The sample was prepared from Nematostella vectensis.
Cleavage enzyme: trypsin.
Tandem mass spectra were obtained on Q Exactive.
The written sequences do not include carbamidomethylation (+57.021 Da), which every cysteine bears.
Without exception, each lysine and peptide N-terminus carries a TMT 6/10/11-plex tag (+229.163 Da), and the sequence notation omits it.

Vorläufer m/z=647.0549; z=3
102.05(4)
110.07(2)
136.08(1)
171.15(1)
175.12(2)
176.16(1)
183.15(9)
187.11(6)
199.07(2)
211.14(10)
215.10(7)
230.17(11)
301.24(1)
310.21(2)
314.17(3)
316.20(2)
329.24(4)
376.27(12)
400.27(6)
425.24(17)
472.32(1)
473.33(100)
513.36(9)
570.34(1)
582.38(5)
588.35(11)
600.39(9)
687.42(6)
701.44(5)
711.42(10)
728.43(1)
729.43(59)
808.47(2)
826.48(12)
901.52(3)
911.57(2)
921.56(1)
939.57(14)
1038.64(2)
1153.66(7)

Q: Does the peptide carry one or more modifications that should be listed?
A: The answer is no.

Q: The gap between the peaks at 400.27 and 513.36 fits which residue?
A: Gap 113.09: leucine or isoleucine (L/I), residue mass 113.08.

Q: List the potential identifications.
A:
#1 VALSEPLVDVVDPK (confidence 99%)

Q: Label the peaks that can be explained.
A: 376.27 -> y1, 473.33 -> y2, 588.35 -> y3, 687.42 -> y4, 901.52 -> y6, 329.24 -> b1, 400.27 -> b2, 513.36 -> b3, 600.39 -> b4, 729.43 -> b5, 826.48 -> b6, 939.57 -> b7, 1038.64 -> b8, 1153.66 -> b9, 570.34 -> y3-H2O, 582.38 -> b4-H2O, 711.42 -> b5-H2O, 808.47 -> b6-H2O, 921.56 -> b7-H2O, 301.24 -> a1, 701.44 -> a5, 911.57 -> a7, 183.15 -> int PL-CO, 187.11 -> int VD-CO, 211.14 -> int PL, 215.10 -> int VD, 310.21 -> int PLV, 314.17 -> int VDV, 425.24 -> int PLVD, 102.05 -> imm. E, 230.17 -> intact tag

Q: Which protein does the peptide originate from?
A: type I protein arginine methyltransferase (NEMVEDRAFT_v1g179399, A7RLI7), residues 239 to 252.

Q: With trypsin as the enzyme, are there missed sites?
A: Missed cleavages: none.

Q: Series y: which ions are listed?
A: y1, y2, y3, y4 and y6.